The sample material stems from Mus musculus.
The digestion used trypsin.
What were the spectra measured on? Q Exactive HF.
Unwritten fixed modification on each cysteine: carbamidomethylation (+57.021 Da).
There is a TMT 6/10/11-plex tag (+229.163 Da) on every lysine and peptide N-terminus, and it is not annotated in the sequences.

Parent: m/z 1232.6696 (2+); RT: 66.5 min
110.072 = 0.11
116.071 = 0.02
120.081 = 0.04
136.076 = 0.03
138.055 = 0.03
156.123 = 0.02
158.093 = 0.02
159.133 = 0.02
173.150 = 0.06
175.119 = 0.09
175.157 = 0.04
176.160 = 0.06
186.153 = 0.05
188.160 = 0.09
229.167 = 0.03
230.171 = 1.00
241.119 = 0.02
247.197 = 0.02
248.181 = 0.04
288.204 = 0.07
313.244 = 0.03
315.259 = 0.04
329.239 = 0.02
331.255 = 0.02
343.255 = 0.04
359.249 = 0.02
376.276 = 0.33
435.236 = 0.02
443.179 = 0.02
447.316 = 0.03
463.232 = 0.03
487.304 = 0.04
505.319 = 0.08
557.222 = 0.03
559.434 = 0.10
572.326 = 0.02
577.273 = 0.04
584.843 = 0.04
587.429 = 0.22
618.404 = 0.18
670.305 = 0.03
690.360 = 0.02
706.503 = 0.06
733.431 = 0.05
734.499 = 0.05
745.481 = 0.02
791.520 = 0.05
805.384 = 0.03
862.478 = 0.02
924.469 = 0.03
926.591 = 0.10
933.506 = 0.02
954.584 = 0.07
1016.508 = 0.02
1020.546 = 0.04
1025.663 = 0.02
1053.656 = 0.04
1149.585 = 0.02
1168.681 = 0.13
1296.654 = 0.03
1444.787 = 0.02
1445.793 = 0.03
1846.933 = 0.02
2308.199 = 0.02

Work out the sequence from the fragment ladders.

The precursor at m/z 1232.6696 with charge 2+ has a neutral mass of 2463.325 Da.

Series: y; read from: C-terminus; start: water plus a proton (19.018):
y1 376.276: +357.258 = K(+229.16)
y2 505.319: +129.043 = E
y3 618.404: +113.085 = L/I
y4 733.431: +115.027 = D
y5 862.478: +129.047 = E
y6 933.506: +71.028 = A
y7 1020.546: +87.040 = S
y8 1149.585: +129.039 = E
y9 1296.654: +147.069 = F
Delta (MH+ - last y): 1167.68 = a gap of unknown composition

b-ion series, N-terminus onward, starting at 1.007 (a proton):
b1 587.429: +586.422 = K(+229.16) with the terminal +229.16
b2 734.499: +147.070 = F
b3 791.520: +57.021 = G
b4 954.584: +163.064 = Y
b5 1053.656: +99.072 = V
b6 1168.681: +115.025 = D
b8 1444.787: +276.106 = a gap that fits E + F (order open)
b? 1846.933: +402.146 = a gap of unknown composition
From: last b ion; to: whole peptide (MH+ - H2O); difference: 599.39 = a gap of unknown composition

The peptide that matches is KFGYVDFESAEDLEK, with a calculated mass of 2463.314 Da. The ladders do not distinguish L from I.

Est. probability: 0.99
Ion assignments: 120.081 is F immonium, 136.076 is Y immonium, 230.171 is tag ion, 359.249 is y1-17, 376.276 is y1, 487.304 is y2-18, 505.319 is y2, 559.434 is a1, 587.429 is b1, 618.404 is y3, 706.503 is a2, 733.431 is y4, 734.499 is b2, 791.520 is b3, 862.478 is y5, 926.591 is a4, 933.506 is y6, 954.584 is b4, 1020.546 is y7, 1025.663 is a5, 1053.656 is b5, 1149.585 is y8, 1168.681 is b6, 1296.654 is y9, 1444.787 is b8, 1445.793 is b8 iso1, 1846.933 is b12